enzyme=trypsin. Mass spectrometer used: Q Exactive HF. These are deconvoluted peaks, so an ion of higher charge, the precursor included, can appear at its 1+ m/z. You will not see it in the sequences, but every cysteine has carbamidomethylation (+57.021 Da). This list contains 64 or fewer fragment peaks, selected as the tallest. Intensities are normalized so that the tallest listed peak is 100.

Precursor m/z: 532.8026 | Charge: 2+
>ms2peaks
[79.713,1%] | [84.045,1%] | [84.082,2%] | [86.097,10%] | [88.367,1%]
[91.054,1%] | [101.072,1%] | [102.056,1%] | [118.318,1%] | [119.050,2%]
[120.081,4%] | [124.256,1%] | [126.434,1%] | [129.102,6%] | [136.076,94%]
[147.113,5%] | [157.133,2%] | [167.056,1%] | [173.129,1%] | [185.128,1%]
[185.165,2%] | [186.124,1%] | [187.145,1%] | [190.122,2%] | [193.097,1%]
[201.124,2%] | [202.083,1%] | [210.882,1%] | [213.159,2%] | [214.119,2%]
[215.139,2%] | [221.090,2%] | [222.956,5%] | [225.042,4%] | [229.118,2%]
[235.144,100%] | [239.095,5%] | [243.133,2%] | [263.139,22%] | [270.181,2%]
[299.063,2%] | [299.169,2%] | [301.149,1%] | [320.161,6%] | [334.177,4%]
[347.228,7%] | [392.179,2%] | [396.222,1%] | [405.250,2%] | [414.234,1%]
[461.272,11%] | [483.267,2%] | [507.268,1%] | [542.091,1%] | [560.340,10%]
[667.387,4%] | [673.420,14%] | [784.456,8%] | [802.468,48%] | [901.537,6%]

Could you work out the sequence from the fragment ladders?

From precursor m/z 532.8026 and charge 2+, the neutral mass comes to 1063.591 Da.

y ions: C-terminus first, starting mass water plus a proton (19.018):
y1 147.113: +128.095 = K
y3 347.228: +200.115 = a gap (could be L/I + S, or T + V, in either order)
y4 461.272: +114.044 = N
y5 560.340: +99.068 = V
y6 673.420: +113.080 = L/I
y7 802.468: +129.048 = E
y8 901.537: +99.069 = V
Subtracting the last y ion from MH+: 163.06 = Y

The b ions, taken from the N-terminus, build up from a proton (1.007):
b2 263.139: +262.132 = a gap (could be V + Y, in either order)
b3 392.179: +129.040 = E

Partial sequence: YVELVN[gap 200.115]K. L is written for L/I.

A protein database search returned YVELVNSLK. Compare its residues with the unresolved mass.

- SL: calculated 200.116, observed 200.115
Whole peptide: calculated 1063.591 Da, measured 1063.591.

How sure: firm, 99%
Peak identities: [(84.05, "E-H2O immonium"), (84.08, "K-NH3 immonium"), (86.10, "L/I immonium"), (102.06, "E immonium"), (129.10, "y1-H2O"), (136.08, "Y immonium"), (147.11, "y1"), (173.13, "SL-CO internal"), (185.17, "LV-CO internal"), (186.12, "VN-CO internal"), (201.12, "SL internal"), (202.08, "NS internal"), (213.16, "LV internal"), (214.12, "VN internal"), (215.14, "EL-CO internal"), (229.12, "VE internal"), (235.14, "a2"), (243.13, "EL internal"), (263.14, "b2"), (301.15, "VNS internal"), (347.23, "y3"), (392.18, "b3"), (414.23, "LVNS internal"), (461.27, "y4"), (560.34, "y5"), (673.42, "y6"), (784.46, "y7-H2O"), (802.47, "y7"), (901.54, "y8")]